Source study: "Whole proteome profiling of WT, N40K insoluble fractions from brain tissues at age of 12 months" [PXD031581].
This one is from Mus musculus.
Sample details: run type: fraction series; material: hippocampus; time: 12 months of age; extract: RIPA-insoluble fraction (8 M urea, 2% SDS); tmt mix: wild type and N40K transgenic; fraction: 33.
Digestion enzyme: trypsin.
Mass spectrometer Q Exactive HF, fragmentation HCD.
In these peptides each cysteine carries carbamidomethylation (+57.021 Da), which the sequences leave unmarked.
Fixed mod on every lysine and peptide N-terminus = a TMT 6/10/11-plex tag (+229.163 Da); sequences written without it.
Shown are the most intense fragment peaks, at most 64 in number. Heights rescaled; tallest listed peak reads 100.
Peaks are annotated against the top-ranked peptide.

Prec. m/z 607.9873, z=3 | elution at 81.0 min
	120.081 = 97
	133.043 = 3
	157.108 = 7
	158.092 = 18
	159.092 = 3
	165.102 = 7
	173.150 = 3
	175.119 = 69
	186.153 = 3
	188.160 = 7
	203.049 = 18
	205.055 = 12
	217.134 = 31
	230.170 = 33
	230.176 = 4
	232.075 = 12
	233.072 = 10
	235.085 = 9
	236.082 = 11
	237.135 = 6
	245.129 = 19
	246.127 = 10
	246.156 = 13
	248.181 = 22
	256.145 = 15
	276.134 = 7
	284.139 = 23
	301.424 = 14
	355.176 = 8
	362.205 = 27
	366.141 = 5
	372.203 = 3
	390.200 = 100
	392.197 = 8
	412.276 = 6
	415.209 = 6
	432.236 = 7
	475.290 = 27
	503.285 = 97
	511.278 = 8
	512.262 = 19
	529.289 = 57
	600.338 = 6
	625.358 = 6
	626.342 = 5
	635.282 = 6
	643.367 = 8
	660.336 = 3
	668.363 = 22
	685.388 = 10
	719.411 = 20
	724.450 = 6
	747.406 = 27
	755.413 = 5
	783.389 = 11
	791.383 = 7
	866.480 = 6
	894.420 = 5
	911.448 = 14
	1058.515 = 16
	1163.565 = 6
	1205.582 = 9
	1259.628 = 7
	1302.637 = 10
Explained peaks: {"imm. F": 120.081, "imm. C(cam)": 133.043, "y1-H2O": 157.108, "y1-NH3": 158.092, "imm. W": 159.092, "y1": 175.119, "internal PF-CO": 217.134, "tag ion": 230.170, "internal PF": 245.129, "y2": 246.156, "internal PW-CO": 256.145, "internal FQ": 276.134, "internal PW": 284.139, "internal PWA": 355.176, "a1": 362.205, "b1": 390.200, "y6-NH3(2+)": 392.197, "y3-NH3": 415.209, "y3": 432.236, "a2": 475.290, "b2": 503.285, "y4-H2O": 511.278, "y4-NH3": 512.262, "y4": 529.289, "b3": 600.338, "internal PFFQD": 635.282, "y10(2+)": 660.336, "y5-NH3": 668.363, "y5": 685.388, "a4": 719.411, "b4": 747.406, "y6-NH3": 783.389, "internal PFFQDR": 791.383, "y7-NH3": 911.448, "y8-NH3": 1058.515, "y9-NH3": 1205.582, "y10-NH3": 1302.637}
Likeliest peptide: CLPFFQDRPWAR, 99%
Molecular formula: C82[13C]4H125N22[15N]O19S
Precursor error: +2.9 ppm
Cleavages seen: 9 of 11
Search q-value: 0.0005
From protein: Laminin subunit gamma-3 (Lamc3, Q9R0B6)
Location: 313-324
Organism: Mus musculus